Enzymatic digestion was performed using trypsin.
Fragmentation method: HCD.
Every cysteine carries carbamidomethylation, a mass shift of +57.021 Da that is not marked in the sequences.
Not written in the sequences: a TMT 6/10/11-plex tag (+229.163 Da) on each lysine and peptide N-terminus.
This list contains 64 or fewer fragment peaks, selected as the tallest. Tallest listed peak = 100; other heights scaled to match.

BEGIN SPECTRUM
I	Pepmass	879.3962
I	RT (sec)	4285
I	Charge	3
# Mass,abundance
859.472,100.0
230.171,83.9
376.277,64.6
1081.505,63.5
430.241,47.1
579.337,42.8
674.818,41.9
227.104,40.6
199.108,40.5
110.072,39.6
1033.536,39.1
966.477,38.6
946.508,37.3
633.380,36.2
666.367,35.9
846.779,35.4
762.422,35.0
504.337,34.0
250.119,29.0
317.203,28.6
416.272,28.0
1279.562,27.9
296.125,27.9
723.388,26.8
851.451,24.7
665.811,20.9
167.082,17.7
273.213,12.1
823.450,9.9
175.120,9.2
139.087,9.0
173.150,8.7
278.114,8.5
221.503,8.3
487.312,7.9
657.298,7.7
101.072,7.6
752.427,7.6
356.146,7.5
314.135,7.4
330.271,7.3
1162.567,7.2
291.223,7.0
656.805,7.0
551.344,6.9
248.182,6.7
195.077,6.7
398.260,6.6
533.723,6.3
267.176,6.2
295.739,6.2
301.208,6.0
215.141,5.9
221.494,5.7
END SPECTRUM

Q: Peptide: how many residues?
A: Residue count: 19.

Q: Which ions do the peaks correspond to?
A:
y1: 376.28
y2: 504.34
y3: 633.38
y4: 762.42
y5: 859.47
y5(2+): 430.24
y6: 946.51
y7: 1033.54
b1: 317.20
b2: 416.27
b3: 579.34
b4: 666.37
b5: 723.39
b6: 851.45
b7: 966.48
b8: 1081.51
y2-17: 487.31
b2-18: 398.26
b10-98: 1279.56
a3: 551.34
a6: 823.45
internal PE-28: 199.11
internal PE: 227.10
internal PES-18: 296.13
internal PES: 314.14
internal PEE: 356.15
immonium Q: 101.07
intact tag: 230.17

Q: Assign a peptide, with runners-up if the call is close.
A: SVYSGQDDES[+79.9663]PESSPEEQK (very strong, 99%)